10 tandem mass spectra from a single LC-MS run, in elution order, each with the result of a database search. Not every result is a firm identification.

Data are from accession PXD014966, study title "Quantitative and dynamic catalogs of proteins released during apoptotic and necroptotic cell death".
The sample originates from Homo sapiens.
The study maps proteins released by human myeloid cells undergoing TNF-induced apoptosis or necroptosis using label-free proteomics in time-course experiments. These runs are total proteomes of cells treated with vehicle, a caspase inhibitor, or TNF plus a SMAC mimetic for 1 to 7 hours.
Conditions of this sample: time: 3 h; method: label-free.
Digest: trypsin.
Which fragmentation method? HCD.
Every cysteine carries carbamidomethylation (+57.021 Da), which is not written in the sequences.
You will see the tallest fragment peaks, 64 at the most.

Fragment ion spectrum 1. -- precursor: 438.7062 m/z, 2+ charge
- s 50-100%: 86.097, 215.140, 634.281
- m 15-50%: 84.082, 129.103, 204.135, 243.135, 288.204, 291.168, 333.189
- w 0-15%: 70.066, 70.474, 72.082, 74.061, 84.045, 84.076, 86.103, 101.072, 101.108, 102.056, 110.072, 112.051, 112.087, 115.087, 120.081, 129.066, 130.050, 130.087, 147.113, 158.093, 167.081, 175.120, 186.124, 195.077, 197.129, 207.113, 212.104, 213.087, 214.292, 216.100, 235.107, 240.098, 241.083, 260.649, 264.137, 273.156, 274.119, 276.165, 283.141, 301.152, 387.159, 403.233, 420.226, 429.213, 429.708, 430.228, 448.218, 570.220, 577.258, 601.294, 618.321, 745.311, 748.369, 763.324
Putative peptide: LEGEDSAR
Chance of being right: 99%
PTMs: none
Chemical formula: C34H57N11O16
Theoretical neutral mass: 875.3985 Da
Error: -0.7 ppm
Observed mass: 875.398 Da
Identified fragments:
84.045: imm E-H2O
86.097: imm L/I
102.056: imm E
112.087: imm R-NH3
158.093: y1-NH3
175.120: y1
215.140: a2
216.100: y4-NH3(2+)
243.135: b2
333.189: y3
448.218: y4
577.258: y5
634.281: y6
745.311: y7-H2O
763.324: y7

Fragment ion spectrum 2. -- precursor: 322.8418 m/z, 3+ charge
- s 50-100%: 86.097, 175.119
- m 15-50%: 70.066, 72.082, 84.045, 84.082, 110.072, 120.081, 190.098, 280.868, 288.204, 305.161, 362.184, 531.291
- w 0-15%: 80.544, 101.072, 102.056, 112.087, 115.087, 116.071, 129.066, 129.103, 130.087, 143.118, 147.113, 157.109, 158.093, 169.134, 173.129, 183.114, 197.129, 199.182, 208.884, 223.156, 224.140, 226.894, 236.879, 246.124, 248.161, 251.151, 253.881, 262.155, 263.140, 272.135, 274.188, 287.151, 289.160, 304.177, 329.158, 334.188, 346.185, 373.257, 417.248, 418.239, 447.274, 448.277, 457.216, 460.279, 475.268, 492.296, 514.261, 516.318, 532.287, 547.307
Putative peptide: ELHIQGNR
Chance of being right: 90%
PTMs: none
Chemical formula: C40H67N15O13
Theoretical neutral mass: 965.5043 Da
Error: -0.7 ppm
Observed mass: 965.504 Da
Identified fragments:
84.045: imm E-H2O
86.097: imm L/I
101.072: imm Q
102.056: a1
110.072: imm H
112.087: imm R-NH3
157.109: y1-H2O
158.093: y1-NH3
175.119: y1
272.135: y2-NH3
289.160: y2
329.158: y3-NH3
346.185: y3
362.184: b3-H2O
457.216: y4-NH3
475.268: b4-H2O
492.296: int LHIQ

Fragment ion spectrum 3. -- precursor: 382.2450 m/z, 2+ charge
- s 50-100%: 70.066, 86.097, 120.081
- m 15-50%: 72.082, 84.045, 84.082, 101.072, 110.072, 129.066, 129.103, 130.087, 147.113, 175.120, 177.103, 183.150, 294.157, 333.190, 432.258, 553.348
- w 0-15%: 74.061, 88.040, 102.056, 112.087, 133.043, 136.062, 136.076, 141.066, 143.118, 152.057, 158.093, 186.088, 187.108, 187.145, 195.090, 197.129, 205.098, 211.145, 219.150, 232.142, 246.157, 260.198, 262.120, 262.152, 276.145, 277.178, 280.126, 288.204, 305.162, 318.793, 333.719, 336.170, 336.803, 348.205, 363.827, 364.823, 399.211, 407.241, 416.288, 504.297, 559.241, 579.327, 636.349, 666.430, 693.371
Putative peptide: PLHGVLK
Chance of being right: 55%
Could also be: something unlisted (confidence 45%)
Observed mass: 762.475 Da
Identified fragments:
70.066: imm P
72.082: imm V
84.082: imm K-NH3
86.097: imm L/I
110.072: imm H
129.103: y1-H2O
130.087: y1-NH3
147.113: y1
183.150: a2
211.145: b2
260.198: y2
277.178: y5(2+)
294.157: int HGV
333.719: y6(2+)
348.205: b3
407.241: int LHGV
416.288: y4
504.297: b5
553.348: y5
666.430: y6

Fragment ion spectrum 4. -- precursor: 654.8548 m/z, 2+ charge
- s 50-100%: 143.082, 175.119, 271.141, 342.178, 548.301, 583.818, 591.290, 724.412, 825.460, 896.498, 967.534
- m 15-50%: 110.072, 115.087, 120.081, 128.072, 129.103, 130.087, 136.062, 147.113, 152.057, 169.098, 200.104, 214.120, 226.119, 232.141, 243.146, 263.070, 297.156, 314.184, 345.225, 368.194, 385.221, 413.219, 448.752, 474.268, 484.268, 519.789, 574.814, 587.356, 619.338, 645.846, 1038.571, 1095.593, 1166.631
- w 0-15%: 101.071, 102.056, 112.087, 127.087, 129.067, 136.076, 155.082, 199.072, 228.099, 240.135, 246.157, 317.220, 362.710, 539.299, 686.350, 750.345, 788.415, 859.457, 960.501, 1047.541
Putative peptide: AAAGAAATHLEVAR
Chance of being right: 99%
PTMs: none
Chemical formula: C55H93N19O18
Theoretical neutral mass: 1307.6946 Da
Error: +0.3 ppm
Observed mass: 1307.695 Da
Identified fragments:
101.071: int AG-CO
102.056: imm E
110.072: imm H
112.087: imm R-NH3
115.087: a2
129.067: int AG
143.082: b2
175.119: y1
200.104: int AAG
214.120: b3
243.146: a4
246.157: y2
271.141: b4
314.184: a5
342.178: b5
345.225: y3
385.221: a6
413.219: b6
448.752: y8(2+)
474.268: y4
484.268: y9(2+)
519.789: y10(2+)
539.299: y11-H2O(2+)
548.301: y11(2+)
574.814: y12-H2O(2+)
583.818: y12(2+)
587.356: y5
619.338: y13(2+)
645.846: parent-H2O(2+)
724.412: y6
825.460: y7
896.498: y8
967.534: y9
1038.571: y10
1095.593: y11
1166.631: y12
Probable second peptide in the scan: M(ox)DSTANEVEAVK, charge 2, m/z 655.30; its peaks: y1 147.113, b2 263.070, y3 317.220, y7 788.415, y8 859.457, y9 960.501, y10 1047.541

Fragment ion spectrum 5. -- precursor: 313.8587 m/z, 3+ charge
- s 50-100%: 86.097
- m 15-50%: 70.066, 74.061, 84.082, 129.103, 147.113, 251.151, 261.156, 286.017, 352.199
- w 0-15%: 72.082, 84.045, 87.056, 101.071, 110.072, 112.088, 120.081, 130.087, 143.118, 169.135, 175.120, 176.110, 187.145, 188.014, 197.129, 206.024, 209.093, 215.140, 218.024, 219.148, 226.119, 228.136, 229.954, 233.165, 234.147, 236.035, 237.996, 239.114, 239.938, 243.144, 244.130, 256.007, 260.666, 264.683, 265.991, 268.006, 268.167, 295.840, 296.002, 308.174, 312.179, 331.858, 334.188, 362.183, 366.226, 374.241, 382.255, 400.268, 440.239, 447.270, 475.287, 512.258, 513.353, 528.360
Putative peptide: LHTLTLNK
Chance of being right: 99%
PTMs: none
Chemical formula: C42H74N12O12
Theoretical neutral mass: 938.5549 Da
Error: -0.7 ppm
Observed mass: 938.554 Da
Identified fragments:
74.061: y1(2+)
84.082: imm K-NH3
86.097: imm L/I
87.056: imm N
110.072: imm H
129.103: y1-H2O
130.087: y1-NH3
147.113: y1
187.145: int TL-CO
197.129: int TL-H2O
215.140: int TL
228.136: int LN
239.114: int HT
243.144: y2-H2O
244.130: y2-NH3
251.151: b2
261.156: y2
334.188: b3-H2O
352.199: b3
374.241: y3
447.270: b4-H2O
475.287: y4

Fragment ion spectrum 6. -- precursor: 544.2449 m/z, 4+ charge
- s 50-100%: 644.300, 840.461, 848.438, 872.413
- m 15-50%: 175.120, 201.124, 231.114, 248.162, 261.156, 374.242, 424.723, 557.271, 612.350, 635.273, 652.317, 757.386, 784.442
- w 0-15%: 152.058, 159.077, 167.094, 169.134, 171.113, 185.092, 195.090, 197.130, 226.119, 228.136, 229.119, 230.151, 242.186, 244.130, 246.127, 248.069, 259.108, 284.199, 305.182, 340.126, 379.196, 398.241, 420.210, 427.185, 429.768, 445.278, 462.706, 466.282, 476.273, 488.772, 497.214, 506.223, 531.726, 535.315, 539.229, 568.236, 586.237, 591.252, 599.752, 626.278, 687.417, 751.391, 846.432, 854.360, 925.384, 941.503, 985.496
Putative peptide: QFQGHTDGASCIDISHDGTK
Chance of being right: 90%
PTMs: only the fixed ones
Chemical formula: C89H136N28O34S
Theoretical neutral mass: 2172.9494 Da
Error: +0.5 ppm
Observed mass: 2172.950 Da
Identified fragments:
230.151: y2-H2O
248.162: y2
259.108: b2-NH3
305.182: y3
340.126: int SHD
379.196: y7(2+)
420.210: y4
427.185: b8-H2O(2+)
462.706: b9-H2O(2+)
506.223: b10-H2O(2+)
557.271: y5
586.237: b11-H2O(2+)
644.300: y6
757.386: y7
872.413: y8
925.384: b9-NH3
985.496: y9

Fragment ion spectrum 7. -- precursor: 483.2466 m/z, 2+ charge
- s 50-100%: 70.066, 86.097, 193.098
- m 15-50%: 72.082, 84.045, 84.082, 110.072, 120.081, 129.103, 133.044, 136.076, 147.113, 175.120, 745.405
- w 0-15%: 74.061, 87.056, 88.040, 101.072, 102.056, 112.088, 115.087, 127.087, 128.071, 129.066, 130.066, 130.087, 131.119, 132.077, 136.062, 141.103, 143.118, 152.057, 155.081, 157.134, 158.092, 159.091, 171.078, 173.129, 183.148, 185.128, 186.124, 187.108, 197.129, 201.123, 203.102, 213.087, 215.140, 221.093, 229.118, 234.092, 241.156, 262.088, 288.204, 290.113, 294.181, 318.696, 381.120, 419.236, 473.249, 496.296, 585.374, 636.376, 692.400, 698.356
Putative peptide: GYCTPLVR
Chance of being right: 75%
Could also be: something unlisted (confidence 25%)
Observed mass: 964.479 Da
Identified fragments:
70.066: imm P
72.082: imm V
74.061: imm T
86.097: imm L/I
112.088: imm R-NH3
133.044: imm C(cam)
136.076: imm Y
158.092: y1-NH3
175.120: y1
193.098: a2
221.093: b2
234.092: int CT-CO
262.088: int CT
381.120: b3
585.374: y5
745.405: y6

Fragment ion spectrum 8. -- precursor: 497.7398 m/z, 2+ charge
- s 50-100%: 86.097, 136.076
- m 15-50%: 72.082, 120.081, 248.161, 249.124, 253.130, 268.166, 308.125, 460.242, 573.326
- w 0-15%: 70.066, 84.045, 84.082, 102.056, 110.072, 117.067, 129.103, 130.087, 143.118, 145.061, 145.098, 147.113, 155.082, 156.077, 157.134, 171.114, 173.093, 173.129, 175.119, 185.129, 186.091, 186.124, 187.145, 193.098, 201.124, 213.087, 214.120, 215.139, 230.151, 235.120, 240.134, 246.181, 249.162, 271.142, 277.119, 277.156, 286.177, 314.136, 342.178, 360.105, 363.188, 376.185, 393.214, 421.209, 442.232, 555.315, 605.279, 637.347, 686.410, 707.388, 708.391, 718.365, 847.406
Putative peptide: FELDEDVK
Chance of being right: 99%
PTMs: none
Chemical formula: C44H67N9O17
Theoretical neutral mass: 993.4655 Da
Error: -0.4 ppm
Observed mass: 993.465 Da
Identified fragments:
72.082: imm V
84.045: imm E-H2O
84.082: imm K-NH3
86.097: imm L/I
102.056: imm E
120.081: imm F
129.103: y1-H2O
130.087: y1-NH3
147.113: y1
246.181: y2
249.124: a2
277.119: b2
360.105: int DED
605.279: y5
718.365: y6
847.406: y7
Probable second peptide in the scan: SGYLLPDTK, charge 2, m/z 497.27; its peaks: b2 145.061, y2 248.161, b3 308.125, y3 363.188, b4 421.209, y4 460.242, y5 573.326, y6 686.410

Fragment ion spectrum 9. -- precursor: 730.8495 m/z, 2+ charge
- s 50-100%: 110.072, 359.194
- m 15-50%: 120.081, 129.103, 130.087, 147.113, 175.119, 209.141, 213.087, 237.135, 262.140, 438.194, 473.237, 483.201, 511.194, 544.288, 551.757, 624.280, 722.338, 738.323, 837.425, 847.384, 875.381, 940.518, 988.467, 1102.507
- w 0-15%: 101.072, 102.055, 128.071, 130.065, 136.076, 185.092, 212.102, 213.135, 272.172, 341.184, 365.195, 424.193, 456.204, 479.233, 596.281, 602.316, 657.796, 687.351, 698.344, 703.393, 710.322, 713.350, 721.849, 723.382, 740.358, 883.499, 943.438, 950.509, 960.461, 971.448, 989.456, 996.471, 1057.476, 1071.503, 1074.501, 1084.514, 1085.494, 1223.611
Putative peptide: (pyro)-QFDHLNHLNPDK
Chance of being right: 99%
PTMs: cyclisation to pyroglutamate on the N-terminus
Chemical formula: C65H93N19O20
Theoretical neutral mass: 1459.6844 Da
Error: +0.0 ppm
Observed mass: 1459.684 Da
Identified fragments:
101.072: imm Q
110.072: imm H
120.081: imm F
129.103: y1-H2O
130.087: y1-NH3
147.113: y1
185.092: int PD-CO
212.102: int NP
213.087: int PD
262.140: y2
341.184: y3-H2O
359.194: y3
365.195: int HLN
438.194: b7(2+)
473.237: y4
483.201: a4
511.194: b4
544.288: y9(2+)
551.757: b9(2+)
596.281: a5
624.280: b5
657.796: b11(2+)
721.849: parent-H2O(2+)
722.338: parent-NH3(2+)
723.382: y6
738.323: b6
837.425: y7
847.384: a7
875.381: b7
950.509: y8
971.448: b8-NH3
988.467: b8
1102.507: b9

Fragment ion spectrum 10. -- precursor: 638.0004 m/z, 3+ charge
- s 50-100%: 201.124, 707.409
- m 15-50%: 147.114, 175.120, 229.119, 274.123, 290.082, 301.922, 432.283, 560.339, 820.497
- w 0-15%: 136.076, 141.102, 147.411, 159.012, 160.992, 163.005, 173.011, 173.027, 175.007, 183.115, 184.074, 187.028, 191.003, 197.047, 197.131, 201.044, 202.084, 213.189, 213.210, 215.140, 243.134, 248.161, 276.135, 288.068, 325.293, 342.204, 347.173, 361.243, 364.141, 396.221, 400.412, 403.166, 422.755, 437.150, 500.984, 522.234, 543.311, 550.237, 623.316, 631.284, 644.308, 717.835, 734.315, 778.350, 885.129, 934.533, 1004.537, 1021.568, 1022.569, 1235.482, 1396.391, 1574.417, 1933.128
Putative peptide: DILCEFLSNIFQALTK
Chance of being right: 99%
PTMs: only the fixed ones
Chemical formula: C87H138N20O26S
Theoretical neutral mass: 1910.9812 Da
Error: -0.9 ppm
Observed mass: 1910.979 Da
Identified fragments:
147.114: y1
184.074: int SN-H2O
201.124: a2
202.084: int SN
215.140: int LT
229.119: b2
248.161: y2
274.123: int LC
276.135: int FQ
290.082: int CE
342.204: b3
347.173: int FQA
361.243: y3
403.166: int LCE
432.283: y4
437.150: int CEF
543.311: y5-NH3
550.237: int LCEF
560.339: y5
631.284: b5
707.409: y6
778.350: b6
820.497: y7
934.533: y8
1004.537: y9-NH3
1021.568: y9
1022.569: y9 13C